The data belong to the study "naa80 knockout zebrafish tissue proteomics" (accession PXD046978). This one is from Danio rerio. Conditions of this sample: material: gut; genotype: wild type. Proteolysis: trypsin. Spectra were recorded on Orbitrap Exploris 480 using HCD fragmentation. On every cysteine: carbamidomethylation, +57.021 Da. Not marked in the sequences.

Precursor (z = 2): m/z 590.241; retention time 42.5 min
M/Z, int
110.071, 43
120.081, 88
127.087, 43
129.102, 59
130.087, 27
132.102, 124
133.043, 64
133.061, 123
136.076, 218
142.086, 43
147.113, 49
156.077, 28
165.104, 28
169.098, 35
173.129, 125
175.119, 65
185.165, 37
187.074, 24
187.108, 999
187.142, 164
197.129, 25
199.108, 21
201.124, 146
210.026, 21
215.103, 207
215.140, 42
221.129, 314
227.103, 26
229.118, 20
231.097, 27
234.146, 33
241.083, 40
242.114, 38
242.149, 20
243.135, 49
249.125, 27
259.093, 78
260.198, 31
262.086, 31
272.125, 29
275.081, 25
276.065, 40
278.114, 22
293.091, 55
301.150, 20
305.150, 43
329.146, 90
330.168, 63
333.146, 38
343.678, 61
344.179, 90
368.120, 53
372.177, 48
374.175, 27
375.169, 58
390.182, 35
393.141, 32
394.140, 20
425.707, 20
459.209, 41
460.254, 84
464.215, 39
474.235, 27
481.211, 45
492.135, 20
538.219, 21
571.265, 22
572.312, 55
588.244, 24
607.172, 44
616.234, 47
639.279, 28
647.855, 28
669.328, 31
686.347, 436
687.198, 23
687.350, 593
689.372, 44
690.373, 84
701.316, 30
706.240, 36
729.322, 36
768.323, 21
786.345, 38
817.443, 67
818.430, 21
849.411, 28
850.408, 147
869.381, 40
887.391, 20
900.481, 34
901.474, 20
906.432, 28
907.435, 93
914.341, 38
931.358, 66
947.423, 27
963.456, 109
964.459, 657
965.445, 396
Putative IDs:
#1 TFDDHLGTCN, 90%
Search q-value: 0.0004 | Species: Danio rerio | Precursor neutral mass: 1178.467 Da | Cleavage: one end was not made by the enzyme
Explained peaks: 110.071 imm(H) | 120.081 imm(F) | 133.043 imm(C(cam)) | 133.061 y1 | 221.129 a2 | 249.125 b2 | 275.081 y2-H2O | 276.065 y2-NH3 | 293.091 y2 | 394.140 y3 | 588.244 a5 | 616.234 b5 | 729.322 b6 | 768.323 b7-H2O | 786.345 b7 | 869.381 b8-H2O | 887.391 b8 | 914.341 y8-NH3 | 931.358 y8